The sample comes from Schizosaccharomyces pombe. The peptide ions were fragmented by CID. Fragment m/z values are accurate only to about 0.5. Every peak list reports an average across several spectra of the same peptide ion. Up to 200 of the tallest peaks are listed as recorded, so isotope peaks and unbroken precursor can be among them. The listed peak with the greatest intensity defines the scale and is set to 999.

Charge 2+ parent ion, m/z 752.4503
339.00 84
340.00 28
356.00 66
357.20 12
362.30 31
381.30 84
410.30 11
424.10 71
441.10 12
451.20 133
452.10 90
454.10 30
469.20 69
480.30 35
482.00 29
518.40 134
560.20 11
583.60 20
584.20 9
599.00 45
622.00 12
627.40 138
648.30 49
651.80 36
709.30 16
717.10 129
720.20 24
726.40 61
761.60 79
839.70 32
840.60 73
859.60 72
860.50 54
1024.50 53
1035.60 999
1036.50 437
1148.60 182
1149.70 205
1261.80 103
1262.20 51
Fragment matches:
381.30: y3
480.30: y4
627.40: y5
726.40: y6
1035.60: y9
518.40: y9(2+)
1148.60: y10
1261.80: y11
356.00: b3
469.20: b4
1024.50: b9
339.00: b3-NH3
451.20: b4-H2O
648.30: b6-NH3
761.60: b7-NH3
859.60: b8-H2O
1036.50: y9 iso1
Top candidate: QNLLPVIVFVFSK
Conf.: almost certain
Modifications: none
Formula: C74H118N16O17
Calculated monoisotopic mass: 1502.8861 Da
Intensity explained: 73%
Bond coverage: 7 of 12
Protein's organism: Schizosaccharomyces pombe